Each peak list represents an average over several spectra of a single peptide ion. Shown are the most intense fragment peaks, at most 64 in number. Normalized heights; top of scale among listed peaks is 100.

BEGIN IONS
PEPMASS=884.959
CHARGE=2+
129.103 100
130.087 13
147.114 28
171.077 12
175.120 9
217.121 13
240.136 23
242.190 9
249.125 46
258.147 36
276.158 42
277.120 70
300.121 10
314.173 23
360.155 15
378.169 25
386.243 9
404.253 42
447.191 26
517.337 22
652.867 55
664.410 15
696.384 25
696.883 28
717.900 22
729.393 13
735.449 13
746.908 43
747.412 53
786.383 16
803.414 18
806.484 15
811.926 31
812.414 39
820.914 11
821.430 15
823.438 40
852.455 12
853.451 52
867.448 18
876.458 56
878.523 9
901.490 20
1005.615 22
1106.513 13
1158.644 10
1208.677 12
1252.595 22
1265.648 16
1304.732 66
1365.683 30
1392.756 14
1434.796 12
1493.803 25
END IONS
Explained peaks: 129.103 = y1-H2O, 130.087 = y1-NH3, 147.114 = y1, 242.190 = internal IK, 249.125 = a2, 258.147 = y2-H2O, 276.158 = y2, 277.120 = b2, 300.121 = internal PSD, 360.155 = b3-H2O, 378.169 = b3, 386.243 = y3-H2O, 404.253 = y3, 447.191 = b4-H2O, 517.337 = y4, 652.867 = y12++, 664.410 = y5, 696.384 = y13++, 696.883 = y13++ 13C, 735.449 = y6, 746.908 = y14++, 747.412 = y14++ 13C, 806.484 = y7, 876.458 = prec-NH3++, 1005.615 = y9, 1252.595 = b12, 1304.732 = y12, 1365.683 = b13
Best match: FETSPSDKAAAFIKEK, probability 0.99
Elemental formula: C80H125N19O26
Explained intensity: 65%
From protein: 2',3'-cyclic-nucleotide 2'-phosphodiesterase/3'-nucleotidase (cpdB, P08331)
Position in protein: 608-623
Organism: Escherichia coli

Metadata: The sample derives from Escherichia coli. The experiment used HCD for fragmentation.